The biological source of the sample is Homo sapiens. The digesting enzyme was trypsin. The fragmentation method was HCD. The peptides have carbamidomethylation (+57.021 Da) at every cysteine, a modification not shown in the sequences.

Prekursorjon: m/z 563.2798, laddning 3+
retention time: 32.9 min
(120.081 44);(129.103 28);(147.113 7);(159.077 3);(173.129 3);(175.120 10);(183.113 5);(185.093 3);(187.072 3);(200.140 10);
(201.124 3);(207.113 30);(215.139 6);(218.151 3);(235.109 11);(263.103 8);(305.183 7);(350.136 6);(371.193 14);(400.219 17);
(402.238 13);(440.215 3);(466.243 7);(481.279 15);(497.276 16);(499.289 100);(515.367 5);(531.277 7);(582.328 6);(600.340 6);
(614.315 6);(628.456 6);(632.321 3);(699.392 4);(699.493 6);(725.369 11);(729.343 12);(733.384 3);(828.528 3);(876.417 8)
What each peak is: imm. F 120.081, y1-H2O 129.103, y1 147.113, internal-SA 159.077, internal-PS 185.093, internal-GE 187.072, y2-H2O 200.140, y2-NH3 201.124, internal-SF-CO 207.113, y2 218.151, internal-SF 235.109, internal-FD 263.103, y3 305.183, internal-SFD 350.136, y4 402.238, y5-H2O 481.279, y5 499.289, y6 614.315, y7 729.343, y8 876.417
Putative IDs:
- (ac)-PKGEATVSFDDPPSAK, 99%
Modifications: acetylation on the N-terminus; Elemental formula: C74H114N18O27; Monoisotopic mass: 1686.8101 Da; Error: +4.4 ppm; Share of listed intensity explained: 69%; Bonds covered: 8 of 15; Protein match: TATA-binding protein-associated factor 2N (TAF15, Q92804); Position in protein: 282-297; Measured neutral mass: 1686.818 Da; Stretches of unproven order: P1-S8